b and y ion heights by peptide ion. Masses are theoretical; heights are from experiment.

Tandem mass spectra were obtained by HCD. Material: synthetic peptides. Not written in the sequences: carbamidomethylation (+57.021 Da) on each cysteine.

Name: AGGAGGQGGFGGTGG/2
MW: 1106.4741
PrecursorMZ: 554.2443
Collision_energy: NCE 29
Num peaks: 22
129.066 185 b2
133.061 999 y2
186.087 620 b3
234.108 379 y3
257.124 456 b4
291.130 118 y4
314.146 234 b5
348.151 151 y5
371.167 180 b6
495.220 107 y6
499.226 256 b7
552.241 76 y7
556.247 73 b8
609.263 187 y8
613.269 136 b9
737.321 39 y9
760.337 212 b10
794.343 39 y10
817.359 127 b11
851.364 60 y11
874.380 197 b12
975.428 161 b13

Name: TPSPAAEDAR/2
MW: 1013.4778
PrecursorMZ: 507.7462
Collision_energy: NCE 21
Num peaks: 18
175.119 22 y1
199.108 411 b2
246.156 733 y2
286.140 258 b3
361.183 22 y3
365.180 223 y7^2+
408.696 999 y8^2+
454.230 32 b5
457.222 440 y9^2+
490.226 80 y4
525.267 11 b6
561.263 91 y5
632.300 91 y6
654.309 7 b7
729.353 658 y7
769.336 577 b8
816.385 401 y8
840.373 9 b9

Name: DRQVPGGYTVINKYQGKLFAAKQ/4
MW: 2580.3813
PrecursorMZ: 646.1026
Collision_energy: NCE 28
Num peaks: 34
147.076 999 y1
275.171 74 y2
339.203 34 y6^2+
346.208 51 y3
355.683 65 b7^2+
400.194 26 b3
417.246 42 y4
437.214 69 b8^2+
487.738 156 b9^2+
499.262 226 b4
503.624 57 y13^3+
536.647 33 y14^3+
537.272 36 b10^2+
564.314 112 y5
570.330 85 y15^3+
577.322 72 y10^2+
624.684 76 y16^3+
653.337 73 b6
673.365 73 b18^3+
677.398 52 y6
695.049 32 y19^3+
698.391 175 y12^2+
710.358 181 b7
754.933 229 y13^2+
796.415 36 b14^2+
804.467 166 y14^2+
812.445 202 b22^3+
854.991 130 y15^2+
860.444 66 b15^2+
873.421 133 b8
974.469 57 b9
993.544 39 y18^2+
1073.537 68 b10
1154.116 34 b21^2+

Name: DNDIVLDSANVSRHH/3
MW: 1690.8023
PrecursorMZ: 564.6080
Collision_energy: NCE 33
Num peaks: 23
156.077 939 y1
230.077 462 b2
293.136 61 y2
345.104 988 b3
375.194 31 y6^2+
410.712 52 y7^2+
449.237 44 y3
454.228 290 y8^2+
458.188 99 b4
511.742 320 y9^2+
536.269 267 y4
557.257 23 b5
568.284 736 y10^2+
617.818 999 y11^2+
635.337 103 y5
674.360 213 y12^2+
731.873 213 y13^2+
749.380 197 y6
820.417 93 y7
907.449 152 y8
1022.476 212 y9
1135.560 98 y10
1234.629 21 y11

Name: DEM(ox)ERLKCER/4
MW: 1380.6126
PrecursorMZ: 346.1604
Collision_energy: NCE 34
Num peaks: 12
175.119 969 y1
232.600 91 y3^2+
287.829 175 y6^3+
296.647 90 y4^2+
304.162 461 y2
330.843 371 y7^3+
353.189 323 y5^2+
379.855 261 y8^3+
431.240 197 y6^2+
464.192 999 y3
495.761 442 y7^2+
592.287 132 y4

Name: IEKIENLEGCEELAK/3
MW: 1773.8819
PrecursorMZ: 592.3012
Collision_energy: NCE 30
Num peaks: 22
147.113 207 y1
218.150 112 y2
243.134 326 b2
331.234 80 y3
364.203 60 b6^2+
371.229 61 b3
375.179 71 y6^2+
403.689 64 y7^2+
460.277 90 y4
484.313 74 b4
485.266 47 b8^2+
524.753 38 y9^2+
589.319 186 y5
613.356 125 b5
658.314 55 b11^2+
727.398 379 b6
749.350 130 y6
766.885 122 y13^2+
806.371 999 y7
831.406 161 y14^2+
840.483 166 b7
935.414 345 y8

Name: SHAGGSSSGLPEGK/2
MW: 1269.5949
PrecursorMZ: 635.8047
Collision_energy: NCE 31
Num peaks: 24
147.113 26 y1
204.134 240 y2
225.098 999 b2
296.135 340 b3
333.177 33 y3
353.157 50 b4
410.178 31 b5
430.230 815 y4
497.210 31 b6
543.314 23 y5
584.242 20 b7
592.289 144 y13^2+
600.335 35 y6
671.274 19 b8
687.367 53 y7
728.296 86 b9
774.399 51 y8
841.380 313 b10
861.431 26 y9
918.453 69 y10
975.474 343 y11
1046.511 619 y12
1067.475 68 b12
1124.497 20 b13

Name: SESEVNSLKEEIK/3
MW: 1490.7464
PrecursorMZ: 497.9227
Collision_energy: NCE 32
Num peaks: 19
147.113 282 y1
217.082 999 b2
260.197 309 y2
304.114 29 b3
323.692 6 y5^2+
389.239 49 y3
423.750 48 y7^2+
480.772 191 y8^2+
518.282 136 y4
530.306 393 y9^2+
594.827 132 y10^2+
638.343 776 y11^2+
646.377 180 y5
702.864 41 y12^2+
759.461 105 y6
846.493 212 y7
960.536 340 y8
1059.604 140 y9
1188.647 7 y10